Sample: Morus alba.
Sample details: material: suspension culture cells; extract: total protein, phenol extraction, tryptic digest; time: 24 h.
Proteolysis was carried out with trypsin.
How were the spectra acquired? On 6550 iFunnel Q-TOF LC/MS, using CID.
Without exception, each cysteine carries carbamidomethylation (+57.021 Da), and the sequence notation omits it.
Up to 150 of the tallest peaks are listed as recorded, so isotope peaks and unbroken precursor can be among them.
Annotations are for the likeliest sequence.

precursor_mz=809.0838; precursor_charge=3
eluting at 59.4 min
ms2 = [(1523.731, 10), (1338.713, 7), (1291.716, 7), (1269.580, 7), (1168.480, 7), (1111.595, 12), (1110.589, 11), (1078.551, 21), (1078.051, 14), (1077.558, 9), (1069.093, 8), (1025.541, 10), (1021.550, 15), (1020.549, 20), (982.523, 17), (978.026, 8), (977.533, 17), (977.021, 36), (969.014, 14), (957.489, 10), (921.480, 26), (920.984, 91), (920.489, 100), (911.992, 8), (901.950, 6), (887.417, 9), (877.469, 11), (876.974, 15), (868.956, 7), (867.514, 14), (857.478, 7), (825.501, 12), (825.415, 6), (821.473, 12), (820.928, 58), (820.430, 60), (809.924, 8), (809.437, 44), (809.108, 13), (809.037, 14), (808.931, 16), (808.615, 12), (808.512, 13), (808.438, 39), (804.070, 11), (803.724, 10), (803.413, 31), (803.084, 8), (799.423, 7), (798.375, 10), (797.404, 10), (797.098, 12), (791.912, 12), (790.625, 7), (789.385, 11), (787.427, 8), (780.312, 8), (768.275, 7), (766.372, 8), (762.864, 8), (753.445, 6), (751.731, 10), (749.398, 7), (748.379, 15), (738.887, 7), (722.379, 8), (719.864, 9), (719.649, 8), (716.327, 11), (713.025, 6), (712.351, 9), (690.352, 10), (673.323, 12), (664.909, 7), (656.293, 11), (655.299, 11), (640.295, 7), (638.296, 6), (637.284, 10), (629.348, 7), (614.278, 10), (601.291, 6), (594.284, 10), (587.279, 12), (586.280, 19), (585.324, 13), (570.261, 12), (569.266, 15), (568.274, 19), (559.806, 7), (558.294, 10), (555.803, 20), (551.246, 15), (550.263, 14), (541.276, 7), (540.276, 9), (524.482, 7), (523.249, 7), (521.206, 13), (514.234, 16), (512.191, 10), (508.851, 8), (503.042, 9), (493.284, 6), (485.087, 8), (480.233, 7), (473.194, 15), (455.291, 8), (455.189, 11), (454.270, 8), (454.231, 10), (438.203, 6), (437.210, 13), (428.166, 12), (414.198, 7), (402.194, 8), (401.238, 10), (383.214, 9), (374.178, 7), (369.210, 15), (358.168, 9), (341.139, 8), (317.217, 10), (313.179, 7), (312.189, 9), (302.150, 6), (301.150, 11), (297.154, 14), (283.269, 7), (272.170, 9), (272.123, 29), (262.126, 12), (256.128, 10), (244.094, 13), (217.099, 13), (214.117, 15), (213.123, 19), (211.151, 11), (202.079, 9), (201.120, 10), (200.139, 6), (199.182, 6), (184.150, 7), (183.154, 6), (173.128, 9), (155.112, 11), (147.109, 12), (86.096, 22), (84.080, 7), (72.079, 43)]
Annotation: 317.217 [y3 +VAK] | 454.270 [y4 +H] | 867.514 [y8] | 982.523 [y9 +D] | 1110.589 [y10 +Q] | 555.803 [y10++] | 791.912 [y15++] | 820.430 [y16++ +G] | 876.974 [y17++ +I] | 920.489 [y18++ +S] | 977.021 [y19++ +I] | 1020.549 [y20++ +S] | 1077.558 [y21++ +N] | 751.731 [y22+++ +V] | 272.123 [b3 +GDV] | 473.194 [b5 +NS] | 586.280 [b6 +I] | 673.323 [b7 +S] | 200.139 [y2-H2O] | 201.120 [y2-NH3] | 455.189 [b5-H2O] | 568.274 [b6-H2O] | 569.266 [b6-NH3] | 655.299 [b7-H2O] | 656.293 [b7-NH3] | 825.415 [b9-H2O] | 803.084 [precursor-H2O+++] | 803.413 [precursor-NH3+++] | 214.117 [internal VN] | 244.094 [internal QD] | 301.150 [internal VNS] | 401.238 [internal SISI] | 72.079 [V immonium] | 84.080 [K-NH3 immonium] | 86.096 [L/I immonium] | 587.279 [b6 13C] | 820.928 [y16++ 13C] | 877.469 [y17++ 13C] | 920.984 [y18++ 13C] | 921.480 [y18++ 13C2] | 1078.051 [y21++ 13C] | 1078.551 [y21++ 13C2] | 1111.595 [y10 13C]
Match: GDVNSISIGSGTNIQDNSLVHVAK (99%)
PTMs: none | Formula: C101H169N31O38 | Error: +2.1 ppm | Matched intensity: 46% | Neutral mass: 2424.230 Da | Residues whose order the peaks leave open: G1-D2, S10-I14, N17-V20, V22-K24